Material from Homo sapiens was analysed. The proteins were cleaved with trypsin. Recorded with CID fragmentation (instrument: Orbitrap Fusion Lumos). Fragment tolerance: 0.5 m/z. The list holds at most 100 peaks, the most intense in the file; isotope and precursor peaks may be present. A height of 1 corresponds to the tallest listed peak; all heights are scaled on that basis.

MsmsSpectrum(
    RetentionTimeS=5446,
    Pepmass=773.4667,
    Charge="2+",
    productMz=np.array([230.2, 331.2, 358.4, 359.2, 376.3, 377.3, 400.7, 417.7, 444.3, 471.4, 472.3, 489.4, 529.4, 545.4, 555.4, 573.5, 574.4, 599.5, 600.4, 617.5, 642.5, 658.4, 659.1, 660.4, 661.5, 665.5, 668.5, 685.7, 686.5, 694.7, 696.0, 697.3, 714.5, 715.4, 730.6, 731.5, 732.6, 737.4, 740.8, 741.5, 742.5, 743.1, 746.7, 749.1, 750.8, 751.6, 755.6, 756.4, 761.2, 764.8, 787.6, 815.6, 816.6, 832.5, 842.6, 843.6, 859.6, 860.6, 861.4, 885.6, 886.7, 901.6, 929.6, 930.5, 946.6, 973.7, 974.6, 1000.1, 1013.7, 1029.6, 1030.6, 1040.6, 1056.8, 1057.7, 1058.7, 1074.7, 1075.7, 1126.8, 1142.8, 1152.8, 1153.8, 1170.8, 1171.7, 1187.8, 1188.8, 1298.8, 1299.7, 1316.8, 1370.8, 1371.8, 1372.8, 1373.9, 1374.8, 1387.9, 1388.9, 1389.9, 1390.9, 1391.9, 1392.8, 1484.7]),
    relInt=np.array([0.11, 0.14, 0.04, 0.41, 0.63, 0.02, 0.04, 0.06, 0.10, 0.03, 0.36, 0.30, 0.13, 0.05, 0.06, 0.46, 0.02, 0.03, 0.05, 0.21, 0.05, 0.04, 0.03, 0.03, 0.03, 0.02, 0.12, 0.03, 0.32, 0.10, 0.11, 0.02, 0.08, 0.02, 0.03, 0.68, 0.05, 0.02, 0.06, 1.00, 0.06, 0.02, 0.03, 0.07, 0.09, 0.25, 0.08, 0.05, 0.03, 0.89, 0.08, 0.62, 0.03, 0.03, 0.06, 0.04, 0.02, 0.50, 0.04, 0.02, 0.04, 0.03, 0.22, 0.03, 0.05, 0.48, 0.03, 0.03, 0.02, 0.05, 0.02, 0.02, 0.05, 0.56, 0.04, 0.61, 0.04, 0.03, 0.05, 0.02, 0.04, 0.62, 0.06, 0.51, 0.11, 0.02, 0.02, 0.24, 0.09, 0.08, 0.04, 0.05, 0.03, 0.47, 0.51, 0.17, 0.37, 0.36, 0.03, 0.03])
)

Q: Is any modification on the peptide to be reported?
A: Yes, as follows: a TMT 6/10/11-plex tag on the N-terminus and a TMT 6/10/11-plex tag on K9.

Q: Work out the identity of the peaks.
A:
ion	m/z
y1	376.3
y2	489.4
y3	617.5
y4	731.5
y5	860.6
y6	973.7
y7	1074.7
y8	1187.8
b1	359.2
b2	472.3
b3	573.5
b4	686.5
b5	815.6
b6	929.6
b7	1057.7
b8	1170.8
y1-H2O	358.4
y2-H2O	471.4
y3-H2O	599.5
y3-NH3	600.4
y4-NH3	714.5
y5-H2O	842.6
y7-H2O	1056.8
b3-H2O	555.4
b4-H2O	668.5
b7-NH3	1040.6
b8-H2O	1152.8
b8-NH3	1153.8
a1	331.2
a2	444.3
a3	545.4
a6	901.6
a7	1029.6
prec-H2O^2	764.8
y1 M+1	377.3
b3 M+1	574.4
y4-NH3 M+1	715.4
y4 M+1	732.6
b5 M+1	816.6
b6 M+1	930.5
y6 M+1	974.6
b7 M+1	1058.7
y7 M+1	1075.7
b8 M+1	1171.7
y8 M+1	1188.8

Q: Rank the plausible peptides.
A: [TMT6plex]-ELTLENQIK[TMT6plex], 0.99